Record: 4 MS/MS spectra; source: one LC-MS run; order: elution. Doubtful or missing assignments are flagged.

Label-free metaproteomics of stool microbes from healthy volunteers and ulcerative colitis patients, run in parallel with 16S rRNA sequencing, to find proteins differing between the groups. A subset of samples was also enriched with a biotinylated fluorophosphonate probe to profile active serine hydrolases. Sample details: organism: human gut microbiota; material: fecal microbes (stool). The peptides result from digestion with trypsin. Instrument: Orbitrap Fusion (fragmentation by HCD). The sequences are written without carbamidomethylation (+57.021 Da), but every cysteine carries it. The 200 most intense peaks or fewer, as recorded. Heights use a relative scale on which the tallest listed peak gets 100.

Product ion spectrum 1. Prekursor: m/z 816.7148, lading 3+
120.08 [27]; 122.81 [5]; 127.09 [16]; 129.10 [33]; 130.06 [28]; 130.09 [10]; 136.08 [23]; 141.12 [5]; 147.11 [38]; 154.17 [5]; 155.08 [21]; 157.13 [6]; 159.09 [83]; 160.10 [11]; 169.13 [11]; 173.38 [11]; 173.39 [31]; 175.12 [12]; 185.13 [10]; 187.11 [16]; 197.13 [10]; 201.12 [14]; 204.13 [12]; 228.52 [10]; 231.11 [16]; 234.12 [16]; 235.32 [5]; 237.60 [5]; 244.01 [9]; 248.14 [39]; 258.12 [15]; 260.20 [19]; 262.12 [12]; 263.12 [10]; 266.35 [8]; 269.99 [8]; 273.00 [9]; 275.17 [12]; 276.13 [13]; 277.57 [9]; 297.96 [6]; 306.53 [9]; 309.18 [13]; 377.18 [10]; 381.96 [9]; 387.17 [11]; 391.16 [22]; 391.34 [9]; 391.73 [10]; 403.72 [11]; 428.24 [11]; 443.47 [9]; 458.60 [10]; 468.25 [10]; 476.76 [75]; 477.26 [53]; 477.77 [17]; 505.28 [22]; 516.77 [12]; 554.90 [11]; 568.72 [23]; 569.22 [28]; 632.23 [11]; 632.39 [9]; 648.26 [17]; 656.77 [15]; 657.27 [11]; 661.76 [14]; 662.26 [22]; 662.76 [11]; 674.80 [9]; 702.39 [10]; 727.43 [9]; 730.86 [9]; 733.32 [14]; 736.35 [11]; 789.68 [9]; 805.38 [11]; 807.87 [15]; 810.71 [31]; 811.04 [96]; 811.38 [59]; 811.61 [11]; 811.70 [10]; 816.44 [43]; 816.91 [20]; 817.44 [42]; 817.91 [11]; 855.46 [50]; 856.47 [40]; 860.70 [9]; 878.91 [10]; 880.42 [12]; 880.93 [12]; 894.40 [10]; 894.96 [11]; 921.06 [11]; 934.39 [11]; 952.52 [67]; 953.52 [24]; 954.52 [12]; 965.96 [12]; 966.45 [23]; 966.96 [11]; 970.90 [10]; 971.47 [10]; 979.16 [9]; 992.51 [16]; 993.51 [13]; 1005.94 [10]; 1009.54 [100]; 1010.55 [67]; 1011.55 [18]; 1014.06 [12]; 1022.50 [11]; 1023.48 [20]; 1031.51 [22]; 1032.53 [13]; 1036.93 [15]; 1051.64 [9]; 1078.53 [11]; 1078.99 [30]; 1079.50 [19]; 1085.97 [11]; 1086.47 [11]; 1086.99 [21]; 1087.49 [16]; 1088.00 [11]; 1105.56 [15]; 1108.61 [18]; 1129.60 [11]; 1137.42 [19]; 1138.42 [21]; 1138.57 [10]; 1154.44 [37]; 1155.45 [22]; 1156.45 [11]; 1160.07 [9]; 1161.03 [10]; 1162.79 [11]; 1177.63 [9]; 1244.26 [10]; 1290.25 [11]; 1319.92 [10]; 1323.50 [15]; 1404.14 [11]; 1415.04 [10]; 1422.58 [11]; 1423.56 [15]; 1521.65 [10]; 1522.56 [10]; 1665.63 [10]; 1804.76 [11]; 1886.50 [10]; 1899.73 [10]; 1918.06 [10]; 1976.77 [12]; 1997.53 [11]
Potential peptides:
1. QFQNGNDVNDWVGPPNNNGVIK with a sodium ion in place of a proton (+21.982 Da); the site is not settled (probable)
Fragment matches:
- 120.08: imm(F)
- 127.09: int. GP-CO
- 129.10: y1-H2O
- 130.09: y1-NH3
- 147.11: y1
- 155.08: int. GP
- 159.09: imm(W)
- 160.10: imm(W) isotope
- 248.14: a2
- 258.12: b2-H2O
- 260.20: y2
- 276.13: b2
- 387.17: b3-NH3
- 428.24: y8++
- 468.25: y9-NH3++
- 476.76: y9++
- 477.26: y9++ isotope
- 477.77: y9++ 2nd isotope
- 505.28: y10++
- 810.71: prec-H2O+++
- 811.04: prec-NH3+++
- 811.38: prec-NH3+++ isotope
- 855.46: y8
- 856.47: y8 isotope
- 880.42: y16++
- 952.52: y9
- 953.52: y9 isotope
- 954.52: y9 2nd isotope
- 965.96: y18++
- 992.51: y10-NH3
- 993.51: y10-NH3 isotope
- 1009.54: y10
- 1010.55: y10 isotope
- 1011.55: y10 2nd isotope
- 1086.99: y20++
- 1087.49: y20++ isotope
- 1088.00: y20++ 2nd isotope
- 1108.61: y11
- 1137.42: b10-NH3
- 1138.42: b10-NH3 isotope
- 1154.44: b10
- 1155.45: b10 isotope
- 1156.45: b10 2nd isotope
- 1323.50: b11-NH3
- 1422.58: b12-NH3
- 1804.76: b16

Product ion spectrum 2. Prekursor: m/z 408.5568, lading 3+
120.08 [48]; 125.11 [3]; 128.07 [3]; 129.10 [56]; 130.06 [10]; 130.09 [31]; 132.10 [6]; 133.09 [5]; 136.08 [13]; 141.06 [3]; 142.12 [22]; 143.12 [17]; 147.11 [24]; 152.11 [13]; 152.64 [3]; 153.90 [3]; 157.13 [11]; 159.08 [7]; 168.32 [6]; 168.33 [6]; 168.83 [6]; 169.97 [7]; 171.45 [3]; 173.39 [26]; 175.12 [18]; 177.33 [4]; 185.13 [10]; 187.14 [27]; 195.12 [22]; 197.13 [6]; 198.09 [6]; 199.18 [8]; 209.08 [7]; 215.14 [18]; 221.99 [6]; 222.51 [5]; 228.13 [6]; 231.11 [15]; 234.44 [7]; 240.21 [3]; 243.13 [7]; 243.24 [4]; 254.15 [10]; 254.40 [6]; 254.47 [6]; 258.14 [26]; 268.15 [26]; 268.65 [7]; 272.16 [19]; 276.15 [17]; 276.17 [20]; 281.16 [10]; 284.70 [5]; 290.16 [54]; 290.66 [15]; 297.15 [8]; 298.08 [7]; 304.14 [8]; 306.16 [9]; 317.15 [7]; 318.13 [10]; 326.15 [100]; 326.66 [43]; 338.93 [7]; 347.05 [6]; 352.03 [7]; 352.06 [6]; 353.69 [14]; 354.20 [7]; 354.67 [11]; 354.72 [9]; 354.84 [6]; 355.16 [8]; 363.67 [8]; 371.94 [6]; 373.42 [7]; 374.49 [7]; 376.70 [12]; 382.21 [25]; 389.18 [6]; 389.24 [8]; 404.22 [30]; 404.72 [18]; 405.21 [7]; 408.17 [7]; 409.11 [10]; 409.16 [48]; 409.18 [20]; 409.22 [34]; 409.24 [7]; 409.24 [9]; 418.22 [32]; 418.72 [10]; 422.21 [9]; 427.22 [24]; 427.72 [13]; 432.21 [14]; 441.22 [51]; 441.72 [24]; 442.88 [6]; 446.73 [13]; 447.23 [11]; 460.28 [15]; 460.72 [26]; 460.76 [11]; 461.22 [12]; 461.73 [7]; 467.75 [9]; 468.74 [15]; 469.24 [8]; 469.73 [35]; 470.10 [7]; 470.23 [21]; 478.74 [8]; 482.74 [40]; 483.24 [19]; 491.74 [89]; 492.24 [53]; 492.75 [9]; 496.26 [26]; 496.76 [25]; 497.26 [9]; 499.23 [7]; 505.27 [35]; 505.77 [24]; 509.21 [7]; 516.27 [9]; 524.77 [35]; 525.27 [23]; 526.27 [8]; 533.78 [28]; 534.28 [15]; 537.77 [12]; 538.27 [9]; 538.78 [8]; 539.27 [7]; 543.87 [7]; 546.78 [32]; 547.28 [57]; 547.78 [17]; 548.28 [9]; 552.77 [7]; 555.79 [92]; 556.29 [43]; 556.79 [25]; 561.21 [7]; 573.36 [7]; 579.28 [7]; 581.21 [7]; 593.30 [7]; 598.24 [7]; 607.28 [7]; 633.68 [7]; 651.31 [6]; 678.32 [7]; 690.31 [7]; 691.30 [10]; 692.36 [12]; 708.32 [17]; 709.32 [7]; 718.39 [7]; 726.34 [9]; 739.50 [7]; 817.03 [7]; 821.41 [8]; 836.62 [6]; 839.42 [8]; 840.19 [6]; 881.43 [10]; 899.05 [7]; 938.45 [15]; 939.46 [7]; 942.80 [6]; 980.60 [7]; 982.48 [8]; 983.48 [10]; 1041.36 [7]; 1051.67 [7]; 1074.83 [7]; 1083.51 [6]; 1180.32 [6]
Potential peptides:
1. LTGLLDLALEK with a calcium ion in place of two protons (+37.947 Da) (unlocalised) (probable)
Fragment matches:
- 129.10: y1-H2O
- 130.09: y1-NH3
- 147.11: y1
- 187.14: a2
- 197.13: b2-H2O
- 215.14: b2
- 254.15: b3-H2O
- 258.14: y2-H2O
- 272.16: b3
- 276.15: y2
- 354.67: y6-H2O++
- 355.16: y6-NH3++
- 363.67: y6++
- 389.24: y3
- 460.28: y4
- 467.75: y8-H2O++
- 496.26: y9-H2O++
- 496.76: y9-NH3++
- 497.26: y9-NH3++ isotope
- 505.27: y9++
- 505.77: y9++ isotope
- 546.78: y10-H2O++
- 555.79: y10++
- 556.29: y10++ isotope
- 556.79: y10++ 2nd isotope
- 573.36: y5
- 651.31: b6
- 708.32: y6-H2O
- 726.34: y6
- 821.41: y7-H2O
- 839.42: y7

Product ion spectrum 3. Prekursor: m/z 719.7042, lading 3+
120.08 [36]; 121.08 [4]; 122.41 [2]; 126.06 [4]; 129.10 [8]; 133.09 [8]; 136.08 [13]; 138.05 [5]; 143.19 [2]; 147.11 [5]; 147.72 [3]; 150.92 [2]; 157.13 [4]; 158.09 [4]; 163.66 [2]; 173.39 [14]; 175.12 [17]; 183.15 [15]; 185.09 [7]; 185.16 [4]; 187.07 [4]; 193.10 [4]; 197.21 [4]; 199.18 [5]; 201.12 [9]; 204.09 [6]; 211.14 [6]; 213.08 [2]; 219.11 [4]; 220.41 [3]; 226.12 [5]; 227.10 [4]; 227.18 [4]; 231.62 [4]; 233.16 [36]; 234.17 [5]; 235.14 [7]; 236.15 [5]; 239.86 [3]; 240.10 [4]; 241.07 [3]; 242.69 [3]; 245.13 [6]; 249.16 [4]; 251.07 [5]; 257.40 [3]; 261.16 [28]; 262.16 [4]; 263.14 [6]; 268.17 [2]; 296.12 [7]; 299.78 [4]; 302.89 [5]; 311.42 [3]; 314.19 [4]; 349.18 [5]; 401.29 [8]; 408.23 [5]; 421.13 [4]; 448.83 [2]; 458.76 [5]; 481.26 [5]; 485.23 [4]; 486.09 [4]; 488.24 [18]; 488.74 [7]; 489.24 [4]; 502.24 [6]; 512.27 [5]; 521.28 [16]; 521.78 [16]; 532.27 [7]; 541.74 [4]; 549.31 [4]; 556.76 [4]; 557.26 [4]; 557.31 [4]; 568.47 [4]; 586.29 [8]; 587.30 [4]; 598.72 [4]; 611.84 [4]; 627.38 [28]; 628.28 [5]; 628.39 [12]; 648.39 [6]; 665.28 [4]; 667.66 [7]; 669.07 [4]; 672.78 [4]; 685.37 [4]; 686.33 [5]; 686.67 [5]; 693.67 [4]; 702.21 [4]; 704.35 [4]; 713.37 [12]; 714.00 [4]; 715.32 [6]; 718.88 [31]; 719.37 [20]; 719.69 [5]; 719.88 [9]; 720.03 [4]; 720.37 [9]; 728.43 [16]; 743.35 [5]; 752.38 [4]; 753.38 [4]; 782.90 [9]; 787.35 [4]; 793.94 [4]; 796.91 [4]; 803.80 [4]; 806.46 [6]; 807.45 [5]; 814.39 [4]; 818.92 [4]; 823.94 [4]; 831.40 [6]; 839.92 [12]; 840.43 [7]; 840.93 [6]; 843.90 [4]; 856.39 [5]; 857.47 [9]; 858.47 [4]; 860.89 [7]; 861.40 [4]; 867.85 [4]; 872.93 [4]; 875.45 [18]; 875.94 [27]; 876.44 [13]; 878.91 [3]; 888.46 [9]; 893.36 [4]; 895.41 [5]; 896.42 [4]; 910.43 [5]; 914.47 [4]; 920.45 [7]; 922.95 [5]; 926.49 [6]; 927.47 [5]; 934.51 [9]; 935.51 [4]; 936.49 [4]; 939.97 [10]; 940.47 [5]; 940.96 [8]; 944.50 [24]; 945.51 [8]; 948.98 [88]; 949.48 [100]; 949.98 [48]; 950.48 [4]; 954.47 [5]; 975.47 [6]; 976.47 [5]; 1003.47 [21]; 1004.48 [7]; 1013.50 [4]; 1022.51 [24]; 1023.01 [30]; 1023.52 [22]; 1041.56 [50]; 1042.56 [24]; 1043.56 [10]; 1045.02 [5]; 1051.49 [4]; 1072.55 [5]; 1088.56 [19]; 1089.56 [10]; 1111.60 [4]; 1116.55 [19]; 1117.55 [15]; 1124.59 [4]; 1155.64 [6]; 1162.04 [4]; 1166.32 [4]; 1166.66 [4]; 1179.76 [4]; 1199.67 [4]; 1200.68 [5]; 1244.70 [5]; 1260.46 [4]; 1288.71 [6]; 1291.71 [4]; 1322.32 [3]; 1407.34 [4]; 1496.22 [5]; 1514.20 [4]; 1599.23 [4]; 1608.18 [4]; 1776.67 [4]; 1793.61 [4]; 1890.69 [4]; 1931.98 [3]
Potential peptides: unidentified

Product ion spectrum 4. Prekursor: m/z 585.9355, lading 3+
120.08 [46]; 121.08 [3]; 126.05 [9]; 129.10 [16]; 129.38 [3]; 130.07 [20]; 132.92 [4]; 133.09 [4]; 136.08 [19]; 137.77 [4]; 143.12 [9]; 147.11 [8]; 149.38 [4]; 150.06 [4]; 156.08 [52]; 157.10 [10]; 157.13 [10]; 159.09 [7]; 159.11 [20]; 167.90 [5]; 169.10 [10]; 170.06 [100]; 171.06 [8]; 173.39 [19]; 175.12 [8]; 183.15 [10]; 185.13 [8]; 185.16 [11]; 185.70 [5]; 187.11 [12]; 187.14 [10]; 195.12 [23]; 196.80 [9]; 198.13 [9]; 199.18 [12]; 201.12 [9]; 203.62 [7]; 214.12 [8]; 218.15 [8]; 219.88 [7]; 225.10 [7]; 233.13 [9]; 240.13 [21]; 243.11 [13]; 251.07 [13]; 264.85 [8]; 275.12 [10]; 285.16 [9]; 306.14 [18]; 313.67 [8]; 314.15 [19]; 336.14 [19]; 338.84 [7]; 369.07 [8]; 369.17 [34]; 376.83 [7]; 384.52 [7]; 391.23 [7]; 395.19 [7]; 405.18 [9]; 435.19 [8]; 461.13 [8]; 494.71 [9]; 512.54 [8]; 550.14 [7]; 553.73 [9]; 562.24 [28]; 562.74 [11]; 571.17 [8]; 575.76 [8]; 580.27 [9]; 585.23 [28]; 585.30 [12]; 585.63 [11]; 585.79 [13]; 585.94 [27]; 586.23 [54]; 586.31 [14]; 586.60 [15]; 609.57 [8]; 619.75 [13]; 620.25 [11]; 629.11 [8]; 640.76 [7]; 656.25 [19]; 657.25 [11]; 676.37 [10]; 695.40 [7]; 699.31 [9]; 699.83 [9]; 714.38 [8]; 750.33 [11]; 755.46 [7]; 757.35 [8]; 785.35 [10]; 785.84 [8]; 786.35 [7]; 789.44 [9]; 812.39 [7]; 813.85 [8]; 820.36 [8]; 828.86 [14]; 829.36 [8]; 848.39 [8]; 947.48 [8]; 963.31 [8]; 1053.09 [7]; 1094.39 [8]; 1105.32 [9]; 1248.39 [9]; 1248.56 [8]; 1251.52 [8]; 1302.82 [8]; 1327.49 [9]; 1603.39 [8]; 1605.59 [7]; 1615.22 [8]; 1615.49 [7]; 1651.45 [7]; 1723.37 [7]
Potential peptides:
1. VSAFIDWIEETIASH with a calcium ion in place of two protons (+37.947 Da); the site is not settled (probable)
Fragment matches:
- 120.08: imm(F)
- 121.08: imm(F) isotope
- 156.08: y1
- 159.09: imm(W)
- 159.11: a2
- 169.10: b2-H2O
- 187.11: b2
- 214.12: y4++
- 225.10: y2-H2O
- 240.13: b3-H2O
- 243.11: y2
- 306.14: int. SAF
- 314.15: y3
- 562.24: y9++
- 562.74: y9++ isotope
- 585.94: prec+++
- 619.75: y10++
- 620.25: y10++ isotope
- 785.35: y13++
- 828.86: y14++
- 829.36: y14++ isotope